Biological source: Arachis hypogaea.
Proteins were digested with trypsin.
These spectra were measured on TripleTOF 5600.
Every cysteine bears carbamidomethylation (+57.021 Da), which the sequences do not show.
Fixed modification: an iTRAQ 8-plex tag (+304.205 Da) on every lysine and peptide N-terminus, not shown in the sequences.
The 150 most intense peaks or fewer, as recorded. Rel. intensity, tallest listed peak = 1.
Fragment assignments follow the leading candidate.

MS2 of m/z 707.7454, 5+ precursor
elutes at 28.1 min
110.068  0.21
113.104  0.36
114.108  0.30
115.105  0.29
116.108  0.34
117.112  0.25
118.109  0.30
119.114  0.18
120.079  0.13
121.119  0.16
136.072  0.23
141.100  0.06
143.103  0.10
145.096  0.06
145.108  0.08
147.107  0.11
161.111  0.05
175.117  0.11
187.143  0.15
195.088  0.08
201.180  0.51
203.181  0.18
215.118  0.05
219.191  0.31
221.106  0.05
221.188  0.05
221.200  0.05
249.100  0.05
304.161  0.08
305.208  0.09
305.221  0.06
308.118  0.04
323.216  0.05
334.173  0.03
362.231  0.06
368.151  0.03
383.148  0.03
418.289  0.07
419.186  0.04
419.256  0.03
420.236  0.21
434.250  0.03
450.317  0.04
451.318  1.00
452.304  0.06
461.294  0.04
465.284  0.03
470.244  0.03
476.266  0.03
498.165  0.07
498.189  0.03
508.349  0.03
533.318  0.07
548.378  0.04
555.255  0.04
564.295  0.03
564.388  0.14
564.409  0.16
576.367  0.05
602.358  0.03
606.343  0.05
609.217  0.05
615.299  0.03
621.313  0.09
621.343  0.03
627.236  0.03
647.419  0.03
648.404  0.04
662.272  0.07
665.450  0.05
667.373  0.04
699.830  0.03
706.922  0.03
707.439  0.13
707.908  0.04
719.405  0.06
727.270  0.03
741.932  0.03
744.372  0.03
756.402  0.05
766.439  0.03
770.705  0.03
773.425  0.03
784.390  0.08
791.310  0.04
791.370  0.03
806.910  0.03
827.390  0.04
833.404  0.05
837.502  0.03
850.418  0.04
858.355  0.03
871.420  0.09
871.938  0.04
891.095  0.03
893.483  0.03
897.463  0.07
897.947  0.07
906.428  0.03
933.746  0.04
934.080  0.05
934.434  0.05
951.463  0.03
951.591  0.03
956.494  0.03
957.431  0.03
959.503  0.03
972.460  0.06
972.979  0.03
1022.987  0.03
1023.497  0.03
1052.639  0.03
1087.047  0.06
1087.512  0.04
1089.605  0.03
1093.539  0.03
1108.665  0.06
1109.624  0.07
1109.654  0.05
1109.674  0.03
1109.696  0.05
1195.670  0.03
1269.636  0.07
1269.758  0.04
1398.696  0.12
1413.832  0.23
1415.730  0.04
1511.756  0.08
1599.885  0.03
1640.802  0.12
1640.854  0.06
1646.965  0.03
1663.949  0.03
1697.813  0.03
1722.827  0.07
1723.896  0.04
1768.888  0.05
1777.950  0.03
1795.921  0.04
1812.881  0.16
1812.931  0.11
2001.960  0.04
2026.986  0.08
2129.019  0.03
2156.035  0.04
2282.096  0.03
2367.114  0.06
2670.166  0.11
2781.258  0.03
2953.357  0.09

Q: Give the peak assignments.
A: 113.104: reporter, 114.108: reporter, 115.105: reporter, 116.108: reporter, 117.112: reporter, 118.109: reporter, 119.114: reporter, 121.119: reporter, 136.072: imm. Y, 334.173: internal-GYI, 383.148: internal-HGMG, 420.236: b1, 451.318: y1, 564.295: b3, 564.409: y2, 621.313: b4, 665.450: y3, 699.830: b10^2, 770.705: b18^3, 784.390: b5, 833.404: b20^3, 871.420: b13^2, 897.463: b6, 897.947: b14-H2O^2, 933.746: b23^3, 934.080: b23^3 iso1, 957.431: b24^3, 972.460: b15^2, 1022.987: b16^2, 1023.497: b16^2 iso1, 1269.636: b9, 1398.696: b10, 1511.756: b11, 1640.802: b12, 1722.827: y13, 1812.881: b14, 2026.986: b16-H2O, 2156.035: b17-NH3, 2367.114: b19, 2670.166: b22, 2781.258: b23-H2O, 2953.357: b25-H2O

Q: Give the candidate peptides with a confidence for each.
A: DGSGYITRDELETAMTQHGMGDEATIK [99%]

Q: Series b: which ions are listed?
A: b1, b3, b4, b5, b6, b9, b10, b11, b12, b13, b14, b15, b16, b18, b19, b20, b22, b23 and b24.

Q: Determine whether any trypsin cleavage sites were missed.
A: 1 skipped, after R8.